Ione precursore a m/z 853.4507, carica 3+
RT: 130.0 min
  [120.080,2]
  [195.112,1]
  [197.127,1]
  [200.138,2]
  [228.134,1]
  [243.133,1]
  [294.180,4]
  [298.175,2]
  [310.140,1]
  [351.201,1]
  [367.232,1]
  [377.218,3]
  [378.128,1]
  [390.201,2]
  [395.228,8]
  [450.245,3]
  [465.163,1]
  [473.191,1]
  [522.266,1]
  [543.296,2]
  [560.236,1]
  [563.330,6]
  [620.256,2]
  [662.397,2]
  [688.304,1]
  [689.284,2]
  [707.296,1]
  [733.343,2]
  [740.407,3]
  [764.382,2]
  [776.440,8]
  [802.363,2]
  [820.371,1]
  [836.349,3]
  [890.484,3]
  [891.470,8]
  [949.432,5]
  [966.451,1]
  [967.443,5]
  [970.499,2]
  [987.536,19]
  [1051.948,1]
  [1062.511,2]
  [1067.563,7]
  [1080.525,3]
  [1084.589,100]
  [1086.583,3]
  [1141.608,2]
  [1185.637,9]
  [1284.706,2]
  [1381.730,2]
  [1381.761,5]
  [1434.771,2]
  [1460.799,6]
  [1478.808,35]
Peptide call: ISFN(+0.98)DIEFLPPVTPPNNVIAFGR
How sure: fairly confident, 90%
Modified residues: deamidation on N4
Explained intensity: 83%
Cleavages seen: 13 of 22
From protein: Uncharacterized protein SAV0968 (SAV0968, Q99VC2)
Measured neutral mass: 2557.330 Da
Assigned peaks: y4 (450.25), y5 (563.33), y6 (662.40), y7 (776.44), y8 (890.48), y9 (987.54), y10 (1084.59), y11 (1185.64), y12 (1284.71), y13 (1381.76), y14 (1478.81), b7 (820.37), b8 (967.44), b9 (1080.53), y10-17 (1067.56), y14-18 (1460.80), b5-18 (560.24), b7-18 (802.36), b8-18 (949.43), b9-18 (1062.51), int(PP) (195.11), int(PV) (197.13), int(IE) (243.13), int(PPV) (294.18), int(PVT) (298.18), int(FN(+0.98)D) (378.13), int(IEF) (390.20), int(PPVT) (395.23), int(SFN(+0.98)D) (465.16), int(N(+0.98)DIE) (473.19), int(PPNNV) (522.27), F immonium (120.08)

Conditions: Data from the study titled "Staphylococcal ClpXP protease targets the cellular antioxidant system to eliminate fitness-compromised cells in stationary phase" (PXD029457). In terms of species, the sample is from Staphylococcus aureus. Proteins were digested with trypsin. Measured on Orbitrap Fusion Lumos.